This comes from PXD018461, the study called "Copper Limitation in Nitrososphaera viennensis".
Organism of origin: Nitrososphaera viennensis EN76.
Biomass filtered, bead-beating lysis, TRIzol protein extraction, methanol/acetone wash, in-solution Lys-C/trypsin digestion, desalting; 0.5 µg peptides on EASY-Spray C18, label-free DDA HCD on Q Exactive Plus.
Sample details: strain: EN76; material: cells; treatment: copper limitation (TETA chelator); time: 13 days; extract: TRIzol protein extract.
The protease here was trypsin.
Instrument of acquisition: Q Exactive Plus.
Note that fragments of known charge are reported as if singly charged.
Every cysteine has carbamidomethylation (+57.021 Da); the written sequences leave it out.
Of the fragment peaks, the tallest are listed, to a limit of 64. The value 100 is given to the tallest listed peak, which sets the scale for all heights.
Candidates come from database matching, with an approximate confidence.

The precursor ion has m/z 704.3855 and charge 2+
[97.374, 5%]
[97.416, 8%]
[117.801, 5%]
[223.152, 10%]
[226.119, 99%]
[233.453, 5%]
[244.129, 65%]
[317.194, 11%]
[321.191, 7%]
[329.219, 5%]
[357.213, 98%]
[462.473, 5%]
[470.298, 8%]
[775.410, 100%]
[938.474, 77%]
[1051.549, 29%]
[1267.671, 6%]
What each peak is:
317.194  y(3)+
775.410  y(7)+
938.474  y(8)+
1051.549  y(9)+
244.129  b(2)+
357.213  b(3)+
470.298  b(4)+
226.119  b(2)-H2O+
329.219  a(3)+
Best hit: (carb)-SLLLYPVFDAAR
Confidence: toss-up